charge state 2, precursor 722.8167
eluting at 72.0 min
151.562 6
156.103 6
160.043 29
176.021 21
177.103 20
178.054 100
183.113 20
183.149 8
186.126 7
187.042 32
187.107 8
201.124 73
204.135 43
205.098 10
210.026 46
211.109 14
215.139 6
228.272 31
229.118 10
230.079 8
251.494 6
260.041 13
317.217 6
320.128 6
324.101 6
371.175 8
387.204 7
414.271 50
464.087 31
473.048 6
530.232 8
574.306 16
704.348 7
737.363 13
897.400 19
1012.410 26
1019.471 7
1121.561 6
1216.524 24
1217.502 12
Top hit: EVGFDC[Carbamidomethyl]YC[Carbamidomethyl]PIGK
Posterior probability: 99%
Mods: carbamidomethylation on C6 and carbamidomethylation on C8 | Theoretical neutral mass: 1443.6163 Da | Bond coverage: 8 of 11 | Measured neutral mass: 1443.619 Da | Order not shown by the fragments: E1-V2, G3-F4, G11-K12
Matched peaks:
186.126	y2-H2O
187.107	y2-NH3
201.124	a2
204.135	y2
211.109	b2-H2O
229.118	b2
317.217	y3
371.175	internal-C[Carbamidomethyl]PI
414.271	y4
530.232	b5-H2O
574.306	y5
737.363	y6
897.400	y7
1012.410	y8
1216.524	y10

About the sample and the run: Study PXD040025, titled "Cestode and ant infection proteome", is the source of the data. The sample comes from Temnothorax nylanderi. Proteins were cut into peptides with trypsin. How were the spectra acquired? On Q Exactive HF, using HCD.